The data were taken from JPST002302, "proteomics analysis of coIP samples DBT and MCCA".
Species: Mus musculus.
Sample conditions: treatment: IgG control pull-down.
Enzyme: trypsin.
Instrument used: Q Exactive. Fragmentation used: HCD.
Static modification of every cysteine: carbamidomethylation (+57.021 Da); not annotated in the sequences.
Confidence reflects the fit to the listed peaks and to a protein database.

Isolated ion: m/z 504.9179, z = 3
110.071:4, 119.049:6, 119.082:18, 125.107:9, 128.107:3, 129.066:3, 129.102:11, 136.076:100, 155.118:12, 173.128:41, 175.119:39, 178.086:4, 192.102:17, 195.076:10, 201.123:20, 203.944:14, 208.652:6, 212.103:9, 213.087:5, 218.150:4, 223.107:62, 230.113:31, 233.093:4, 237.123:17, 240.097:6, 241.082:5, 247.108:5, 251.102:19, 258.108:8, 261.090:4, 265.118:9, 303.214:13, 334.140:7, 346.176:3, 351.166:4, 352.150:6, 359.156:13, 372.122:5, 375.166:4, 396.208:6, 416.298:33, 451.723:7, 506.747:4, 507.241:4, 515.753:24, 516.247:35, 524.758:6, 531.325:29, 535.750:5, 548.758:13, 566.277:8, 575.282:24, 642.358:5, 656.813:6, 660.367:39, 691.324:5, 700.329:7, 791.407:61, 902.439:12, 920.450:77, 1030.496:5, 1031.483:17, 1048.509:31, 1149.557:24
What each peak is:
m/z 175.12: y(1) +R
m/z 303.21: y(2) +K
m/z 416.30: y(3) +L
m/z 208.65: y(3)++
m/z 531.33: y(4) +D
m/z 660.37: y(5) +E
m/z 791.41: y(6) +M
m/z 396.21: y(6)++
m/z 920.45: y(7) +Q[Deamidated]
m/z 1048.51: y(8) +Q
m/z 524.76: y(8)++
m/z 1149.56: y(9) +T
m/z 575.28: y(9)++
m/z 656.81: y(10)++ +Y
m/z 700.33: y(11)++ +S
m/z 201.12: b(2) +LS
m/z 642.36: y(5)-H2O
m/z 902.44: y(7)-H2O
m/z 451.72: y(7)-H2O++
m/z 1030.50: y(8)-H2O
m/z 1031.48: y(8)-NH3
m/z 515.75: y(8)-H2O++
m/z 516.25: y(8)-NH3++
m/z 566.28: y(9)-H2O++
m/z 691.32: y(11)-H2O++
m/z 346.18: b(3)-H2O
m/z 173.13: a(2)
m/z 212.10: internal-TQ-H2O
m/z 223.11: internal-SY-CO
m/z 230.11: internal-TQ
m/z 233.09: internal-Q[Deamidated]M-CO
m/z 237.12: internal-YT-CO
m/z 247.11: internal-YT-H2O
m/z 251.10: internal-SY
m/z 258.11: internal-QQ[Deamidated]
m/z 261.09: internal-Q[Deamidated]M
m/z 265.12: internal-YT
m/z 334.14: internal-SYT-H2O
m/z 352.15: internal-SYT
m/z 359.16: internal-TQQ[Deamidated]
m/z 136.08: imm Y
First choice: LSYTQQ[Deamidated]MEDLKR (0.98)
Modified residues: deamidation on Q6; Elemental formula: C64H105N17O23S; Matched intensity: 84%; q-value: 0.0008; Measured neutral mass: 1511.732 Da; Order not fixed by the main ion series: none